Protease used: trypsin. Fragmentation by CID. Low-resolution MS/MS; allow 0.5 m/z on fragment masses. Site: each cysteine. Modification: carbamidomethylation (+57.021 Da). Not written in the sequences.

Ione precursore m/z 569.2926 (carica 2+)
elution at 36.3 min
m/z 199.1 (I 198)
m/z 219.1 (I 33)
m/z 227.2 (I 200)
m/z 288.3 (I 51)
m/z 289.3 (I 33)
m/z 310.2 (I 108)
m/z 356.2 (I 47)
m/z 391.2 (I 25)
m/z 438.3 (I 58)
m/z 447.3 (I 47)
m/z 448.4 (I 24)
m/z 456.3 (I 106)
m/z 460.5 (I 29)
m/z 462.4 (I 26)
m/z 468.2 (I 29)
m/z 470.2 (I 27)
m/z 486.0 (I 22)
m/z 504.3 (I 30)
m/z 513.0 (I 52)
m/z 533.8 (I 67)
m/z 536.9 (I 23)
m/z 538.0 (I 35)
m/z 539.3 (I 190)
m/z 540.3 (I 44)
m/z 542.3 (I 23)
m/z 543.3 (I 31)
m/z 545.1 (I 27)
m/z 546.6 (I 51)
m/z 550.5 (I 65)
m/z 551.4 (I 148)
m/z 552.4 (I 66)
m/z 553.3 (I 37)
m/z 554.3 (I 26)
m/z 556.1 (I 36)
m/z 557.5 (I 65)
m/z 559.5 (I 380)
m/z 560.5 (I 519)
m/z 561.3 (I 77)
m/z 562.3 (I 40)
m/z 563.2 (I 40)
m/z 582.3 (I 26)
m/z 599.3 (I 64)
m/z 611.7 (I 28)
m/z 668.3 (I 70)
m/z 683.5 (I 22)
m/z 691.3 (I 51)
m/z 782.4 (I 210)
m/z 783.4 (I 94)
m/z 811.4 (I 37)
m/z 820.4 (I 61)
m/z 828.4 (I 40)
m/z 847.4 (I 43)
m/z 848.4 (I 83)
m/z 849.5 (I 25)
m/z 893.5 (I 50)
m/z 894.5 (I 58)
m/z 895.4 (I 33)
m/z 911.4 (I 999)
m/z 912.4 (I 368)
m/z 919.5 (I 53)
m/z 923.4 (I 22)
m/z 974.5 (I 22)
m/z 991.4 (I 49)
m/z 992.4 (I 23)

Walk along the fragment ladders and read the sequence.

Charge 2+ and m/z 569.2926 put the neutral mass of the precursor at 1136.571 Da.

Take water plus a proton (19.018) as the start and read the y series from the C-terminus:
y2 310.2: +291.2 = possibly C(+57.02) + M, or K/Q + Y (order not shown)
y3 438.3: +128.1 = K/Q
y4 539.3: +101.0 = T
y5 668.3: +129.0 = E
y6 782.4: +114.1 = N
y7 911.4: +129.0 = E
MH+ exceeds the last y ion by 226.2, corresponding to possibly E + P, or L/I + L/I (order not shown)

b fragments, read from the N-terminus, starting with one proton (1.007):
b2 227.2: +226.2 = possibly E + P, or L/I + L/I (order not shown)
b3 356.2: +129.0 = E
b4 470.2: +114.0 = N
b5 599.3: +129.1 = E
b7 828.4: +229.1 = possibly D + N, or K/Q + T (order not shown)
b8 991.4: +163.0 = Y
From the final b ion to the whole peptide (MH+ minus water): 128.2 = K/Q

From these steps alone: <226.2>ENET(K/Q)Y(K/Q).

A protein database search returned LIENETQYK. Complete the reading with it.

226.2: LI, 226.168 by calculation
The whole peptide comes to 1136.571 Da, against 1136.571 measured.

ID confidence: very strong
Assignments:
- 310.2: y2
- 438.3: y3
- 539.3: y4
- 668.3: y5
- 782.4: y6
- 911.4: y7
- 456.3: y7++
- 227.2: b2
- 356.2: b3
- 470.2: b4
- 599.3: b5
- 828.4: b7
- 991.4: b8
- 893.5: y7-H2O
- 894.5: y7-NH3
- 582.3: b5-NH3
- 811.4: b7-NH3
- 974.5: b8-NH3
- 199.1: a2
- 560.5: prec-H2O++
- 540.3: y4 isotope
- 783.4: y6 isotope
- 895.4: y7-NH3 isotope
- 912.4: y7 isotope
- 992.4: b8 isotope